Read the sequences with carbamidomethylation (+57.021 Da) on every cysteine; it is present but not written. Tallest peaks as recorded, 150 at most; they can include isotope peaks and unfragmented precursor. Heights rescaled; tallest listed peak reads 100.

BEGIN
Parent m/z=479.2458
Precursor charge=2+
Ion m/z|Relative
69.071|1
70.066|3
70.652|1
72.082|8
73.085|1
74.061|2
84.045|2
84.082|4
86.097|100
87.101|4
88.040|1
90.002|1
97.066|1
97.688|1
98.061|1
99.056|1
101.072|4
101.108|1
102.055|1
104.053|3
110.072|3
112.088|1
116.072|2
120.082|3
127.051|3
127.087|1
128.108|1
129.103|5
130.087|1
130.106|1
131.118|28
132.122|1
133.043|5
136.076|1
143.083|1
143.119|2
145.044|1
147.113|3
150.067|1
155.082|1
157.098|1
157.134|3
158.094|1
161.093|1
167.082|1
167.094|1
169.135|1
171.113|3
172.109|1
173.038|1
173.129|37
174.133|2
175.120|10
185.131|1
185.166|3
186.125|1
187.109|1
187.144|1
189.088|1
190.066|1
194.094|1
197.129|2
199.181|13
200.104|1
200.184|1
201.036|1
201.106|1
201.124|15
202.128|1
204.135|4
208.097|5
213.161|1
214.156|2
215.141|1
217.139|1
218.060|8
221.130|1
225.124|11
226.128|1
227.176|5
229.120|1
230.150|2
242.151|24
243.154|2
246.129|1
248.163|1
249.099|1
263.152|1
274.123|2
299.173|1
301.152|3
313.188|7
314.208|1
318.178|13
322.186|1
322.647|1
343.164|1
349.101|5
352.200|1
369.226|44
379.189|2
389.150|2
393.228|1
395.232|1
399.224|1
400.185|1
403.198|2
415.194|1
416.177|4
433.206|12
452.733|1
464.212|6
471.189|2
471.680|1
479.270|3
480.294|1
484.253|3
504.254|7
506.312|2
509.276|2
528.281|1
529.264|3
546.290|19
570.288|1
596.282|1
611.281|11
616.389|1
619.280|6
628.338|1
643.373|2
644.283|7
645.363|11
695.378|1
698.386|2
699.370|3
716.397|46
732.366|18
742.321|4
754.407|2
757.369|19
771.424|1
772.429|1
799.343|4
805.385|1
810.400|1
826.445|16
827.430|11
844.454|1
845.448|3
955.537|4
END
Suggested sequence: TVLCDPPR (probable, 95%)
Modifications: only the fixed ones
Chemical formula: C40H68N12O13S
Observed mass: 956.477 Da
Ions assigned: 86.10 -> L/I immonium | 369.23 -> y3 | 173.13 -> a2 | 757.37 -> y6 | 201.12 -> b2 | 175.12 -> y1 | 72.08 -> V immonium | 644.28 -> y5 | 133.04 -> C(cam) immonium | 87.10 -> L/I immonium iso1 | 484.25 -> y4 | 70.07 -> P immonium | 174.13 -> a2 iso1 | 74.06 -> a1 | 389.15 -> internal-LCD | 379.19 -> y6^2+ | 314.21 -> b3 | 352.20 -> y3-NH3 | 202.13 -> b2 iso1 | 322.65 -> y5^2+ | 158.09 -> y1-NH3 | 112.09 -> R-NH3 immonium | 73.09 -> V immonium iso1 | 88.04 -> D immonium

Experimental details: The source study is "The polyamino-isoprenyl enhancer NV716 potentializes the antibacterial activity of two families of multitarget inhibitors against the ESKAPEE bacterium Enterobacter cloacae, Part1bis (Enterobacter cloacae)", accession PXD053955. Species sampled: Enterobacter cloacae. Experimental condition: strain: ATCC 23355; material: cell lysate; extract: streptavidin enrichment of click-labelled proteins. Digestion protease: trypsin. The mass spectrometer was Q Exactive Plus. Note that fragments of known charge are reported as if singly charged.